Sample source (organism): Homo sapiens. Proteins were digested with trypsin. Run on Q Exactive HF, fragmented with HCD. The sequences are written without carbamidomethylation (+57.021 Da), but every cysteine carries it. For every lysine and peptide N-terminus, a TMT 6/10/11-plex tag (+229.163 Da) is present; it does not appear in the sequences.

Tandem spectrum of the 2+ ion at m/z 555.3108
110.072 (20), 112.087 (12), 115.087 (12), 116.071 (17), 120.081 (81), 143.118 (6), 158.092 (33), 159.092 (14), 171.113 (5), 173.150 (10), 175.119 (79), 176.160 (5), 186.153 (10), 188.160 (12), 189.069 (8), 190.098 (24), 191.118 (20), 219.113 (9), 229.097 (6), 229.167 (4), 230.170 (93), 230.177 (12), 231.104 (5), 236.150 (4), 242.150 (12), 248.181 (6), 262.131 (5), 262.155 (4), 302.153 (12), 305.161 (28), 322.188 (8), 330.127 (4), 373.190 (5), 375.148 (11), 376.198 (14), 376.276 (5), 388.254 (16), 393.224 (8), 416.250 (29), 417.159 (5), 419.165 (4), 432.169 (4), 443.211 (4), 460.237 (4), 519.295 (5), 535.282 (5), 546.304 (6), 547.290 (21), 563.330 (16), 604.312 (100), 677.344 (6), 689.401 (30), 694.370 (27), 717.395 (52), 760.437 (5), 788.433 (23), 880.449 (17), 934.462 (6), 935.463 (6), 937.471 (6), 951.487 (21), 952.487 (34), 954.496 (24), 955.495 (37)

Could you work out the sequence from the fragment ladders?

The 2+ precursor at m/z 555.3108 corresponds to a neutral mass of 1108.607 Da.

y ions: C-terminus first, starting mass water plus a proton (19.018):
y1 175.119: +156.101 = R
y2 322.188: +147.069 = F
y3 393.224: +71.036 = A
y5 563.330: +170.106 = a gap that could be A + V, or G + L/I
y6 694.370: +131.040 = M
Subtracting the last y ion from MH+: 415.24 = W with the terminal +229.16

b ions: N-terminus first, starting mass one proton (1.007):
b1 416.250: +415.243 = W with the terminal +229.16
b2 547.290: +131.040 = M
b3 604.312: +57.022 = G
b4 717.395: +113.083 = L/I
b5 788.433: +71.038 = A
Gap from the last b ion to MH+ - H2O: 303.17 = a gap that could be F + R

For the matched peptide, WMGIAFR, the calculated mass is 1108.605 Da. Note that the steps do not separate L from I.

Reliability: 0.99
What each peak is: 112.087: imm(R-NH3) | 120.081: imm(F) | 143.118: int(GI-CO) | 158.092: y1-NH3 | 159.092: imm(W) | 171.113: int(GI) | 175.119: y1 | 189.069: int(MG) | 191.118: int(AF-CO) | 219.113: int(AF) | 230.170: cleaved tag | 242.150: int(GIA) | 302.153: int(MGI) | 305.161: y2-NH3 | 322.188: y2 | 373.190: int(MGIA) | 376.198: y3-NH3 | 388.254: a1 | 393.224: y3 | 416.250: b1 | 519.295: a2 | 546.304: p-H2O++ | 547.290: b2 | 563.330: y5 | 604.312: b3 | 677.344: y6-NH3 | 689.401: a4 | 694.370: y6 | 717.395: b4 | 760.437: a5 | 788.433: b5